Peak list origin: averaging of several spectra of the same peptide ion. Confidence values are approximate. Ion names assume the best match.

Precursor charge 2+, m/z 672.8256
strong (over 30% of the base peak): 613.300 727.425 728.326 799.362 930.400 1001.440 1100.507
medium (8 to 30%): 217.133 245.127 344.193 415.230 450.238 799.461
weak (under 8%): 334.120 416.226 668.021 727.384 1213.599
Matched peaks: 217.133 = a2; 245.127 = b2; 344.193 = b3; 415.230 = b4; 416.226 = b4 iso1; 450.238 = y4; 613.300 = y5; 728.326 = y6; 799.362 = y7; 930.400 = y8; 1001.440 = y9; 1100.507 = y10; 1213.599 = y11
Sequence: MLVAMADYFAGR (prob. 0.99)
Modifications: none | Molecular formula: C60H93N15O16S2 | Residues whose order the peaks leave open: F9-R12

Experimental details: The origin of the sample is Zea mays. The technique used to fragment the peptides was CID.